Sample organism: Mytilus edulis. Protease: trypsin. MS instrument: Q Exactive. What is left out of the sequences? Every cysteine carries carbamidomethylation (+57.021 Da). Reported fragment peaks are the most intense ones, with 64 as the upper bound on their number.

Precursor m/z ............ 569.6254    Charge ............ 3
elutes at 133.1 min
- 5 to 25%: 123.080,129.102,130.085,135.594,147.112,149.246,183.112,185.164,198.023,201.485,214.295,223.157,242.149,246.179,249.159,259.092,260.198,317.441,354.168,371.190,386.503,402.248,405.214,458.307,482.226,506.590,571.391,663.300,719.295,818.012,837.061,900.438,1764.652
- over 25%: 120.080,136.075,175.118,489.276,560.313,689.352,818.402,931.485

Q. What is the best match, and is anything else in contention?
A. EELQYIIEEASNLR, 99%

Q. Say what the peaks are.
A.
136.075 → imm. Y
175.118 → y_1
242.149 → int. LQ
259.092 → b_2
354.168 → b_3-H2O
371.190 → int. ELQ
402.248 → y_3
405.214 → int. LQY
482.226 → b_4-H2O
489.276 → y_4
560.313 → y_5
663.300 → b_5
689.352 → y_6
818.402 → y_7
931.485 → y_8

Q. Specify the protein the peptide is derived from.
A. MYOF (MEDL_10205, A0A8S3QE80), residues 693 to 706.

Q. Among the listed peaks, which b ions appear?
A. b2 and b5.

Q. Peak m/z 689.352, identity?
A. The ion observed at m/z 689.352 is y_6. It represents the last 6 residues (EASNLR), charge 1+.